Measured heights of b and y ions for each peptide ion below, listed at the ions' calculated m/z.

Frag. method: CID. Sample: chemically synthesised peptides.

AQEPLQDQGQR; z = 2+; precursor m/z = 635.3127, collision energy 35
200.103 = 10 [b2]
303.178 = 1 [y2]
329.146 = 26 [b3]
360.199 = 8 [y3]
422.717 = 2 [y7^2]
471.244 = 27 [y8^2]
488.258 = 15 [y4]
535.765 = 25 [y9^2]
539.282 = 4 [b5]
603.284 = 21 [y5]
667.341 = 8 [b6]
731.343 = 12 [y6]
782.368 = 8 [b7]
844.427 = 3 [y7]
910.427 = 5 [b8]
941.480 = 100 [y8]
967.448 = 1 [b9]
1070.522 = 25 [y9]
1095.506 = 3 [b10]

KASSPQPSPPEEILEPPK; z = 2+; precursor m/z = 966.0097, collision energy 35
341.218 = 54 [y3]
374.203 = 3 [b4]
440.730 = 1 [b9^2]
470.261 = 4 [y4]
471.256 = 4 [b5]
489.256 = 2 [b10^2]
574.814 = 2 [y10^2]
583.345 = 4 [y5]
599.315 = 10 [b6]
618.330 = 3 [y11^2]
666.856 = 2 [y12^2]
674.841 = 2 [b13^2]
696.429 = 11 [y6]
730.885 = 2 [y13^2]
731.383 = 3 [b14^2]
779.412 = 7 [y14^2]
783.400 = 15 [b8]
795.904 = 4 [b15^2]
822.928 = 5 [y15^2]
825.472 = 6 [y7]
844.430 = 7 [b16^2]
866.444 = 4 [y16^2]
880.452 = 4 [b9]
892.957 = 6 [b17^2]
901.962 = 27 [y17^2]
954.514 = 3 [y8]
1051.567 = 3 [y9]
1106.548 = 6 [b11]
1148.620 = 33 [y10]
1235.590 = 13 [b12]
1332.705 = 63 [y12]
1348.674 = 8 [b13]
1460.763 = 1 [y13]
1461.758 = 14 [b14]
1557.816 = 25 [y14]
1590.801 = 100 [b15]
1644.848 = 2 [y15]
1731.880 = 1 [y16]
1802.917 = 2 [y17]

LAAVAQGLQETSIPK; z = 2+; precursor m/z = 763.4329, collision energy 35
244.166 = 73 [y2]
256.166 = 9 [b3]
355.234 = 16 [b4]
357.250 = 22 [y3]
426.271 = 12 [b5]
444.282 = 26 [y4]
458.261 = 4 [y8^2]
486.772 = 14 [y9^2]
545.329 = 22 [y5]
550.801 = 5 [y10^2]
554.330 = 28 [b6]
586.320 = 8 [y11^2]
611.351 = 10 [b7]
635.854 = 10 [y12^2]
671.372 = 32 [y13^2]
674.372 = 31 [y6]
706.891 = 43 [y14^2]
724.435 = 26 [b8]
802.430 = 39 [y7]
852.494 = 15 [b9]
915.515 = 17 [y8]
972.536 = 78 [y9]
981.536 = 14 [b10]
1082.584 = 18 [b11]
1100.595 = 41 [y10]
1169.616 = 19 [b12]
1171.632 = 54 [y11]
1270.700 = 5 [y12]
1282.700 = 100 [b13]
1341.737 = 3 [y13]
1379.753 = 4 [b14]

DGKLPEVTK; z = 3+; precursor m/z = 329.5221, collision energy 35
147.113 = 18 [y1]
173.056 = 8 [b2]
174.118 = 15 [y3^2]
238.639 = 3 [y4^2]
248.160 = 35 [y2]
256.147 = 10 [b5^2]
287.166 = 58 [y5^2]
301.151 = 16 [b3]
320.669 = 92 [b6^2]
343.708 = 10 [y6^2]
347.229 = 100 [y3]
370.203 = 16 [b7^2]
407.755 = 35 [y7^2]
414.235 = 34 [b4]
420.727 = 27 [b8^2]
436.266 = 37 [y8^2]
476.271 = 23 [y4]
511.287 = 8 [b5]
573.324 = 8 [y5]
640.330 = 10 [b6]

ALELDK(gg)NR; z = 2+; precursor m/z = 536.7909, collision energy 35
175.119 = 5 [y1]
185.128 = 40 [b2]
289.162 = 22 [y2]
314.171 = 39 [b3]
323.667 = 2 [y4^2]
380.209 = 6 [y5^2]
427.255 = 32 [b4]
444.730 = 59 [y6^2]
501.272 = 22 [y7^2]
531.300 = 31 [y3]
542.282 = 3 [b5]
646.327 = 95 [y4]
759.411 = 100 [y5]
784.420 = 12 [b6]
888.453 = 66 [y6]
898.463 = 6 [b7]

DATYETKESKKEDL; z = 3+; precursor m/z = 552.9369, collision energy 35
187.071 = 4 [b2]
288.119 = 3 [b3]
360.200 = 11 [y6^2]
488.769 = 1 [y8^2]
504.266 = 2 [y4]
539.293 = 6 [y9^2]
603.814 = 10 [y10^2]
632.361 = 1 [y5]
685.346 = 53 [y11^2]
705.841 = 2 [b12^2]
719.393 = 2 [y6]
735.870 = 100 [y12^2]
763.354 = 10 [b13^2]
771.388 = 2 [y13^2]
938.410 = 3 [b8]

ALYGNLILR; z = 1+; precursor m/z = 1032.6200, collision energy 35
348.192 = 4 [b3]
401.287 = 17 [y3]
405.213 = 4 [b4]
514.371 = 30 [y4]
519.256 = 27 [b5]
628.414 = 13 [y5]
632.340 = 100 [b6]
685.436 = 39 [y6]
745.424 = 41 [b7]
848.499 = 34 [y7]
858.508 = 23 [b8]
961.583 = 8 [y8]